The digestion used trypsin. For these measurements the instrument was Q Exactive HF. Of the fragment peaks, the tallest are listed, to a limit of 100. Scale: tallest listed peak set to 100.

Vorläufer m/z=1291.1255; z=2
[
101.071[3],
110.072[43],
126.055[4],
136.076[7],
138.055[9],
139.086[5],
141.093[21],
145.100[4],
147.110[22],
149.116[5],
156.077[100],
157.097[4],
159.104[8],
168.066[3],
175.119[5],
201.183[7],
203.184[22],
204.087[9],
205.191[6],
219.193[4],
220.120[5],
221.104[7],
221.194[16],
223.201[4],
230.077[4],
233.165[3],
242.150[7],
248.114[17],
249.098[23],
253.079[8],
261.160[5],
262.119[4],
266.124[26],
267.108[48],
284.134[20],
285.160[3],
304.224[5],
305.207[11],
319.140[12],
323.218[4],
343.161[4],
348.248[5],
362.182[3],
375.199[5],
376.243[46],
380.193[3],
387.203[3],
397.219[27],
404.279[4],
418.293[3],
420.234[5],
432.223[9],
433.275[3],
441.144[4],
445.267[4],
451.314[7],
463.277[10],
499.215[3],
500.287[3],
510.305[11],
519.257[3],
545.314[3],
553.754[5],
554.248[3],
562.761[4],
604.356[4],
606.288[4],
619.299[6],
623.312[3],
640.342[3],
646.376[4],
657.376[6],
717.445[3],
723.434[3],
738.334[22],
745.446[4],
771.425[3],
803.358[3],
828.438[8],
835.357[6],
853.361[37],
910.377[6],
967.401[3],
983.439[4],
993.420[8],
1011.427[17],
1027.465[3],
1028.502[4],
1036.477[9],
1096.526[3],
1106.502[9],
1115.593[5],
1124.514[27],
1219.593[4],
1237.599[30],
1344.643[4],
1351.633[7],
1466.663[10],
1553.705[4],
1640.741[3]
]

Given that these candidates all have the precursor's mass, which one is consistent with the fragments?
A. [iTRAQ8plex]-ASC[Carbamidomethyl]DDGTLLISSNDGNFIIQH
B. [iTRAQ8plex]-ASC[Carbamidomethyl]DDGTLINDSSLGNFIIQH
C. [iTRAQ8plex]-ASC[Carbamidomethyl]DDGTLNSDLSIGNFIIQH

Candidate B. b and y ions with a match: 17 for A, 22 for B and 17 for C.

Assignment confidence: 99%
Matched peaks: 156.077 y1+, 284.134 y2+, 397.219 y3+, 510.305 y4+, 657.376 y5+, 771.425 y6+, 828.438 y7+, 1115.593 y10+, 1344.643 y12+, 376.243 b1+, 463.277 b2+, 623.312 b3+, 738.334 b4+, 853.361 b5+, 910.377 b6+, 1011.427 b7+, 1124.514 b8+, 1237.599 b9+, 1351.633 b10+, 1466.663 b11+, 1553.705 b12+, 1640.741 b13+, 266.124 y2-H2O+, 267.108 y2-NH3+, 380.193 y3-NH3+, 640.342 y5-NH3+, 445.267 b2-H2O+, 835.357 b5-H2O+, 993.420 b7-H2O+, 1106.502 b8-H2O+, 1219.593 b9-H2O+, 348.248 a1+, 983.439 a7+, 1096.526 a8+, 230.077 ND internal, 233.165 FI-CO internal, 242.150 IQ internal, 261.160 FI internal, 262.119 NF internal, 319.140 GNF internal, 343.161 IND internal, 375.199 NFI internal, 432.223 LGNF internal, 101.071 imm(Q), 110.072 imm(H)